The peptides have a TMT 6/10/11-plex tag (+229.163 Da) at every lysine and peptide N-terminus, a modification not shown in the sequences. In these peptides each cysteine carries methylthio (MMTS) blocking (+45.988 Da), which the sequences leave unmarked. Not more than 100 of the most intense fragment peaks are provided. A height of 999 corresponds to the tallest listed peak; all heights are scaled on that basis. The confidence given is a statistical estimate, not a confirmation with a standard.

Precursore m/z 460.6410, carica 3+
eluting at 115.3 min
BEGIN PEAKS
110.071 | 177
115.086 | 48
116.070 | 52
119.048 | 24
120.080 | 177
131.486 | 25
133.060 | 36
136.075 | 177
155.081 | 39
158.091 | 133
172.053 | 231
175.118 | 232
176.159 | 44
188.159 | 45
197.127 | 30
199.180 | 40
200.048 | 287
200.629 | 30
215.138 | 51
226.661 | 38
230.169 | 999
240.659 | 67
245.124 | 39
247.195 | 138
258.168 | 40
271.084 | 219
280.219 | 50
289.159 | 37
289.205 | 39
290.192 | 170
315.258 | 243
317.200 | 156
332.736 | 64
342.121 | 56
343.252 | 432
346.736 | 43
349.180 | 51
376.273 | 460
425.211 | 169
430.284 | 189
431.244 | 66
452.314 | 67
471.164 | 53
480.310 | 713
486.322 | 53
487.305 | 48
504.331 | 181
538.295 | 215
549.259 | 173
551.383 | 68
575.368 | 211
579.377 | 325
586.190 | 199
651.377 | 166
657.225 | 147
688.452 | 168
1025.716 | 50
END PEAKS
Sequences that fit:
1. IHVILAQK [0.99]
PTMs: only the fixed ones | Cleavages seen: 7 of 7 | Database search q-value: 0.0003 | Neutral mass: 1378.901 Da
Assigned peaks: 376.273 -> y(1) +K; 504.331 -> y(2) +Q; 575.368 -> y(3) +A; 688.452 -> y(4) +L; 343.252 -> b(1) +I; 480.310 -> b(2) +H; 240.659 -> b(2)(2+); 579.377 -> b(3) +V; 290.192 -> b(3)(2+); 346.736 -> b(4)(2+) +I; 486.322 -> y(2)-H2O; 487.305 -> y(2)-NH3; 315.258 -> a(1); 452.314 -> a(2); 551.383 -> a(3); 110.071 -> imm H; 230.169 -> whole tag

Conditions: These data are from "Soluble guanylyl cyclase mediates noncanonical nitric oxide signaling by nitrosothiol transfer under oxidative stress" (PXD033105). Species listed for the study: Mus musculus and Rattus norvegicus. The protease here was trypsin. Data acquired on Q Exactive HF.